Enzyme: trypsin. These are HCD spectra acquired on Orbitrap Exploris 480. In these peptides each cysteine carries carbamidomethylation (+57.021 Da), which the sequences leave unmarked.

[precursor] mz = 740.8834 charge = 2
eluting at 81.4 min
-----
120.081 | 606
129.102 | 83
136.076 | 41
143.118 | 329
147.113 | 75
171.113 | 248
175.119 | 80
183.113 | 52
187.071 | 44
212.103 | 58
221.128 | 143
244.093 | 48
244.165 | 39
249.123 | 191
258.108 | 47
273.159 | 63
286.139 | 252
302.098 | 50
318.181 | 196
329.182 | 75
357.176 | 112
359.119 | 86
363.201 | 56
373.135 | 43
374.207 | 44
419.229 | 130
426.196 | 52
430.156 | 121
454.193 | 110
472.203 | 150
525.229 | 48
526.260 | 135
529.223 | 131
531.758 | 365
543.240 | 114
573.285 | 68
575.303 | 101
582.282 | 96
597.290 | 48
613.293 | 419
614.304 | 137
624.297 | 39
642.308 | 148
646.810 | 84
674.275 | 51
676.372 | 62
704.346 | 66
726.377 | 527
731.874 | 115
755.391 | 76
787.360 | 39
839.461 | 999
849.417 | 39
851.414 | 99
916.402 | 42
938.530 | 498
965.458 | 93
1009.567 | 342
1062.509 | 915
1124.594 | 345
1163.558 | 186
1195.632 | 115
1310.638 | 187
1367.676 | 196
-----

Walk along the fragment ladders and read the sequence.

The precursor's neutral mass is 1479.752 Da, given m/z 740.8834 and charge 2+.

y ions: C-terminus first, starting mass water plus a proton (19.018):
y1 175.119: +156.101 = R
y3 363.201: +188.082 = maybe S + T; order not shown
y4 526.260: +163.059 = Y
y5 613.293: +87.033 = S
y6 726.377: +113.084 = L/I
y7 839.461: +113.084 = L/I
y8 938.530: +99.069 = V
y9 1009.567: +71.037 = A
y10 1124.594: +115.027 = D
y11 1195.632: +71.038 = A
y13 1367.676: +172.044 = maybe D + G; order not shown
MH+ exceeds the last y ion by 113.08, corresponding to L/I

We read the b series from the N-terminus, starting from a proton (1.007):
b2 171.113: +170.106 = maybe A + V, or G + L/I; order not shown
b3 286.139: +115.026 = D
b4 357.176: +71.037 = A
b5 472.203: +115.027 = D
b6 543.240: +71.037 = A
b7 642.308: +99.068 = V
b8 755.391: +113.083 = L/I

From b 171.113, y 1367.676 and the neutral mass: 57.02 = G

Together the steps give LGDADAVLLSY{188.082}R, with each open stretch written as its mass. Mass does not tell L from I, so L stands for either.

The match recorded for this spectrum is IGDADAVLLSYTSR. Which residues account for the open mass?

TS weighs 188.080, for the gap of 188.082.
Calculated mass 1479.757 Da; observed 1479.752 Da.

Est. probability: 0.99
Ions assigned:
136.076,imm. Y
143.118,a2
171.113,b2
175.119,y1
187.071,DA internal
244.093,GDA internal
258.108,ADA internal
286.139,b3
302.098,DAD internal
329.182,a4
357.176,b4
359.119,GDAD internal
363.201,y3
373.135,DADA internal
454.193,b5-H2O
472.203,b5
525.229,b6-H2O
526.260,y4
543.240,b6
613.293,y5
624.297,b7-H2O
642.308,b7
726.377,y6
731.874,parent-H2O++
755.391,b8
839.461,y7
938.530,y8
1009.567,y9
1124.594,y10
1195.632,y11
1367.676,y13